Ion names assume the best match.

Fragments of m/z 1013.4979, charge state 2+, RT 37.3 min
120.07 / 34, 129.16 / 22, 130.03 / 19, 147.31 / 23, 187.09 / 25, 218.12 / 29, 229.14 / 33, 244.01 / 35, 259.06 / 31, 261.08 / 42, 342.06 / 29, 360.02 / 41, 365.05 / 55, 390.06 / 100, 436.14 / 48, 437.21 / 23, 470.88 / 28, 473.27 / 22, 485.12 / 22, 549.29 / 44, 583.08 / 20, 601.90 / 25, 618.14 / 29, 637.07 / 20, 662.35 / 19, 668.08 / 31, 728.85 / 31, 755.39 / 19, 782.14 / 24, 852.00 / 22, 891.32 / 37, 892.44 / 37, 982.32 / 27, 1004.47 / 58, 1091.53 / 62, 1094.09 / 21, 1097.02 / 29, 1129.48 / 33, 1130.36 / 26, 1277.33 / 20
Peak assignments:
| m/z | ion |
|---|---|
| 218.12 | y2 +AK |
| 365.05 | y3 +F |
| 436.14 | y4 +A |
| 549.29 | y5 +I |
| 662.35 | y6 +I |
| 891.32 | y8 +TQ |
| 1091.53 | y10 +SL |
| 229.14 | b2 +EV |
| 360.02 | b3 +M |
| 618.14 | b5 +EE |
| 601.90 | y11-H2O^2 |
| 342.06 | b3-H2O |
| 120.07 | immonium F |
Call: EVMEEMGESLTQIIAFAK
P(correct): 0.99
Precursor error: +0.7 ppm | Cleavages seen: 10 of 17 | Precursor neutral mass: 2024.981 Da

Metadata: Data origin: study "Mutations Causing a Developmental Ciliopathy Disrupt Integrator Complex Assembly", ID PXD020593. Organisms in this study: Drosophila melanogaster and Homo sapiens. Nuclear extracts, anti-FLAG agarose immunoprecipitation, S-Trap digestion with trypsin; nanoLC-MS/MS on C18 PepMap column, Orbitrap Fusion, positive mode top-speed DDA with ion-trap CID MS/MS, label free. Protease used: trypsin. For these measurements the instrument was Orbitrap Fusion. Fragment tolerance: 0.5 m/z.